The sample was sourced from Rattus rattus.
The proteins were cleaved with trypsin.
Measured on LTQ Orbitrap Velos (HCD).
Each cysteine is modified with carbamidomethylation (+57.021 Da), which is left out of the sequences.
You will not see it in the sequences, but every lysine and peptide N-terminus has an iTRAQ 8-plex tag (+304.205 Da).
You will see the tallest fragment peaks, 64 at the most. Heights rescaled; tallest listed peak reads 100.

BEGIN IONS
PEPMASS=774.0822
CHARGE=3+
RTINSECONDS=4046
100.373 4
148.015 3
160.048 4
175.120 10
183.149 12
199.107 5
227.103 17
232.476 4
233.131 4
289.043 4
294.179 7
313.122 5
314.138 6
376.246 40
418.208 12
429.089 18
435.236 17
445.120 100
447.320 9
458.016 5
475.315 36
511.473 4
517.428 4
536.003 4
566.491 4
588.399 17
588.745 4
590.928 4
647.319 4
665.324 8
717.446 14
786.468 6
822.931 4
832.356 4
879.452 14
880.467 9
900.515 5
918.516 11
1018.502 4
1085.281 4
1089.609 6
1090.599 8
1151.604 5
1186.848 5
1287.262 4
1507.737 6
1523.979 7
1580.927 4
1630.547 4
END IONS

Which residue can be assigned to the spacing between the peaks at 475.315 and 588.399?
The spacing comes out at 113.084. That corresponds to leucine or isoleucine (L/I), residue mass 113.084.

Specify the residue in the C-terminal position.
The residue is arginine (R).

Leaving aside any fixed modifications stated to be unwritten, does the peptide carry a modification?
Nope.

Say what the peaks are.
175.120 -> y1 +R, 435.236 -> y3 +PY, 665.324 -> y5 +TE, 879.452 -> y7 +TI, 1089.609 -> y9 +PI, 376.246 -> b1 +A, 475.315 -> b2 +V, 588.399 -> b3 +L, 717.446 -> b4 +E, 918.516 -> b6 +SN, 418.208 -> y3-NH3, 647.319 -> y5-H2O, 786.468 -> b5-H2O, 900.515 -> b6-H2O, 447.320 -> a2, 199.107 -> int PE-CO, 227.103 -> int PE, 314.138 -> int PES, 880.467 -> y7 isotope

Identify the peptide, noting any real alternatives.
1. AVLESNPESPITITEPYR (prob. 0.99)

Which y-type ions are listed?
y1, y3, y5, y7 and y9.

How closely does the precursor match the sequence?
The deviation from the calculated m/z of 774.0828 is -0.7 ppm.